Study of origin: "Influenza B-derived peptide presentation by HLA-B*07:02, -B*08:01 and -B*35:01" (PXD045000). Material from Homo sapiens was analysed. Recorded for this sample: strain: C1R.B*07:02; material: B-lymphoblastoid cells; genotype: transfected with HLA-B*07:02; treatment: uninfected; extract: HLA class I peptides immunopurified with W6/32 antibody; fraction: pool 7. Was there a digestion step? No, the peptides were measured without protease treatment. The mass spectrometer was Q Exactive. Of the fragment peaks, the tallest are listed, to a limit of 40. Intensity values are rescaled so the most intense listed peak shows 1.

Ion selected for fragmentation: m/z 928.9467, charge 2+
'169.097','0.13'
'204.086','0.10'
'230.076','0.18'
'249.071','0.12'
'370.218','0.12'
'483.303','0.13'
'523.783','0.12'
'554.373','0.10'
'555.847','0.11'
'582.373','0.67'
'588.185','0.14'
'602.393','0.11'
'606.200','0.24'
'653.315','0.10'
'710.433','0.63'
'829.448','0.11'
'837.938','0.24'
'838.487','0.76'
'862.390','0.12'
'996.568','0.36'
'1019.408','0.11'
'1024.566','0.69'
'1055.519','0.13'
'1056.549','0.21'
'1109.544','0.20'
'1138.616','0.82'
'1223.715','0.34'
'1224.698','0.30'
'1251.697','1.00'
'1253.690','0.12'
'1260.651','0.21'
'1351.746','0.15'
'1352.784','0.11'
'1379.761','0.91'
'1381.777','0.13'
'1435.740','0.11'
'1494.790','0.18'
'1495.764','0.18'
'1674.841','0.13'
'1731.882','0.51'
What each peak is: b10 1251.697; b11 1379.761; b9 1138.616; b7 838.487; b8 1024.566; b5 582.373; b6 710.433; y5 606.200; b12 1494.790; DN internal 230.076; y5-H2O 588.185; b4 483.303; y2 249.071; b3 370.218; y8 1019.408
Possible identities:
#1 VNRIVQQWNLQDNDD - 99%
Molecular formula: C78H121N25O28 | Calculated mass: 1855.8813 Da | Share of listed intensity explained: 60% | Cleavages seen: 11 of 14 | Residues the ladder does not order: V1-R3